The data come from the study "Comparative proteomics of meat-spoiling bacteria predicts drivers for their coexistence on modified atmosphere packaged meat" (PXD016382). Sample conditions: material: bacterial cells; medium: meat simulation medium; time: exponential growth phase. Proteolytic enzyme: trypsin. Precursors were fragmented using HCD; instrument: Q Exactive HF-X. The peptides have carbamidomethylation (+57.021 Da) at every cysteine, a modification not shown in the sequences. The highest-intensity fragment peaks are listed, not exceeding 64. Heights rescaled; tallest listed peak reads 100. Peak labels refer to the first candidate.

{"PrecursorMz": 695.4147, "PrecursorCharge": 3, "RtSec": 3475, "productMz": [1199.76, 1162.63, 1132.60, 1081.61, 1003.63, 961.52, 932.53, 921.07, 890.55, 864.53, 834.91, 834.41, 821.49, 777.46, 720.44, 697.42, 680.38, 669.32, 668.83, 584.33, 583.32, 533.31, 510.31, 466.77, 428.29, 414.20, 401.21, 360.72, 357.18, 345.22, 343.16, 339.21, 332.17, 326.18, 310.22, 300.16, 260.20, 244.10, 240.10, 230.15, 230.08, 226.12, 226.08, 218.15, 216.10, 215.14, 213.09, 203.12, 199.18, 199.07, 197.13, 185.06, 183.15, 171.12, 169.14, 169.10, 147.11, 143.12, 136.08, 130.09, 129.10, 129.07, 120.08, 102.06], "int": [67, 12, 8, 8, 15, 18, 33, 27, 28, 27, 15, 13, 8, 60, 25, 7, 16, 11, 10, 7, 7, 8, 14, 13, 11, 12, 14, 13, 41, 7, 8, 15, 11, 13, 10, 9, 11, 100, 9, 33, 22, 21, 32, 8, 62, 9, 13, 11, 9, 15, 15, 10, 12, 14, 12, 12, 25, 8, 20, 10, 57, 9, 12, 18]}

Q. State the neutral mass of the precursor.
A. Take the m/z, subtract 1.00728, multiply what remains by 3, and you get 2083.222 Da.

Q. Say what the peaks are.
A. {"147.11": "y1 +K", "260.20": "y2 +L", "720.44": "y6", "360.72": "y6(2+)", "777.46": "y7 +G", "890.55": "y8 +L", "1003.63": "y9 +I", "1199.76": "y11 +PV", "864.53": "y16(2+)", "921.07": "y17(2+) +L", "244.10": "b2 +NE", "357.18": "b3 +L", "414.20": "b4 +G", "1081.61": "b10", "129.10": "y1-H2O", "130.09": "y1-NH3", "226.08": "b2-H2O", "216.10": "a2", "143.12": "LG-CO internal", "169.14": "PV-CO internal", "171.12": "LG internal", "197.13": "PV internal", "230.15": "TK internal", "300.16": "ELG internal", "310.22": "PVI internal", "401.21": "GLET internal", "102.06": "imm E", "136.08": "imm Y"}

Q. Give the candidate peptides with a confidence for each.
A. NELGLETKPVILGPISYLK [99%]

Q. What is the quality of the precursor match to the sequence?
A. The mass error is +14.1 ppm, as the calculated m/z is 695.4049.

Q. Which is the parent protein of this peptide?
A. 5-methyltetrahydropteroyltriglutamate--homocysteine methyltransferase (metE, A0A1D2LUW5, Brochothrix thermosphacta), residues 148 to 166.

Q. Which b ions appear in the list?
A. b2, b3, b4 and b10.

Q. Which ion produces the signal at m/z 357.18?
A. You are looking at b3 at m/z 357.18, which corresponds to the first 3 residues (NEL), charge 1+.